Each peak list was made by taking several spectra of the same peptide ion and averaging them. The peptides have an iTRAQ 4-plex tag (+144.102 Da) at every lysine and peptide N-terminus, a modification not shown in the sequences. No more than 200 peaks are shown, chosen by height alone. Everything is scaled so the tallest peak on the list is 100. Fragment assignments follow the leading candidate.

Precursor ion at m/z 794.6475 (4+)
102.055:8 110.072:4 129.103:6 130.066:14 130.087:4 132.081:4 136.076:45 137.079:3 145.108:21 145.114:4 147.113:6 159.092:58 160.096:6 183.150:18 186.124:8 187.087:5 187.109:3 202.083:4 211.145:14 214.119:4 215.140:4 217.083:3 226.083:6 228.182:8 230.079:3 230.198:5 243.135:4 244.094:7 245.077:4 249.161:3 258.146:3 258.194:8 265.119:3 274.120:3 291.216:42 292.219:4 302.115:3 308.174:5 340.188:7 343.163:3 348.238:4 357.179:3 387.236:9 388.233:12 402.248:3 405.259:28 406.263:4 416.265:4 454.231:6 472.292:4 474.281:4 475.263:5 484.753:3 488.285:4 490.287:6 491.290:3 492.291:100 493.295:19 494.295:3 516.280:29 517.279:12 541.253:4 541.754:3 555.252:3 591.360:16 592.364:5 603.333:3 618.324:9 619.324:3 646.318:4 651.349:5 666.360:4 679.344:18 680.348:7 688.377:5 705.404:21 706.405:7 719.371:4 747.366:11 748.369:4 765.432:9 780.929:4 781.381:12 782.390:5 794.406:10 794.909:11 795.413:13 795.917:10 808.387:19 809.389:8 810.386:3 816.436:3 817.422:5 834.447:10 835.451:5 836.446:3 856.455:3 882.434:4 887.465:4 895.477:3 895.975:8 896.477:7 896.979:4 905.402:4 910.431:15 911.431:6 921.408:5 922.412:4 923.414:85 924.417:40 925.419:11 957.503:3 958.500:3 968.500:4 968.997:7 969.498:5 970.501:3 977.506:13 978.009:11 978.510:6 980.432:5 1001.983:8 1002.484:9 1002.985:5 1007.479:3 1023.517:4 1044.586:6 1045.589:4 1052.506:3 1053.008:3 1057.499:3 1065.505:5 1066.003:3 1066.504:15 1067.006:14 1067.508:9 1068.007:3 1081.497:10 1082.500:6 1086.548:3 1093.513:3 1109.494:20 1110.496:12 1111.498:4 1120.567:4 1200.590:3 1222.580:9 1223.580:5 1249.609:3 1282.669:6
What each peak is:
y1	291.216
y2	405.259
y3	492.291
y4	591.360
y5	705.404
y6	834.447
y8	1044.586
y11^2+	780.929
y13^2+	895.975
y14^2+	977.506
b1	258.194
b2	387.236
b3	516.280
b4	679.344
b5	808.387
b6	923.414
b7	1109.494
b8	1222.580
b13^2+	1001.983
b14^2+	1066.504
y2-NH3	388.233
y3-H2O	474.281
y3-NH3	475.263
y5-NH3	688.377
y6-H2O	816.436
y6-NH3	817.422
y14-H2O^2+	968.500
y14-NH3^2+	968.997
b6-H2O	905.402
b14-H2O^2+	1057.499
a1	230.198
a3	488.285
a4	651.349
a7	1081.497
internal-PL-CO	183.150
internal-NV-CO	186.124
internal-VS	187.109
internal-SN	202.083
internal-PL	211.145
internal-NV	214.119
internal-LE-CO	215.140
internal-ED-CO	217.083
internal-EN-H2O	226.083
internal-LE	243.135
internal-EN	244.094
internal-ED	245.077
internal-YT	265.119
internal-DW-CO	274.120
internal-DW	302.115
internal-EPL	340.188
internal-ENV	343.163
internal-LEN	357.179
internal-EK	402.248
internal-PLEN	454.231
internal-EKD	517.279
internal-TEKD	618.324
internal-EKDE	646.318
internal-YTEK	666.360
immonium E	102.055
immonium Y	136.076
immonium W	159.092
whole tag	145.108
immonium Y isotope	137.079
immonium W isotope	160.096
y1 isotope	292.219
y2 isotope	406.263
y3 isotope	493.295
y3 2nd isotope	494.295
y4 isotope	592.364
internal-TEKD isotope	619.324
b4 isotope	680.348
y5 isotope	706.405
b5 isotope	809.389
b5 2nd isotope	810.386
y6 isotope	835.451
y6 2nd isotope	836.446
y13^2+ isotope	896.477
y13^2+ 2nd isotope	896.979
b6 isotope	924.417
b6 2nd isotope	925.419
y14-NH3^2+ isotope	969.498
y14^2+ isotope	978.009
y14^2+ 2nd isotope	978.510
b13^2+ isotope	1002.484
b13^2+ 2nd isotope	1002.985
y8 isotope	1045.589
b14^2+ isotope	1067.006
b14^2+ 2nd isotope	1067.508
b14^2+ 3rd isotope	1068.007
a7 isotope	1082.500
b7 isotope	1110.496
b7 2nd isotope	1111.498
b8 isotope	1223.580
Sequence: LEEYEDWLYTEKDEPLENVSNK - 99%
Mods: only the fixed ones
Calculated mass: 3174.5610 Da
Bond coverage: 18 of 21

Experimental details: The sample was sourced from Plasmodium falciparum. The fragmentation method was HCD.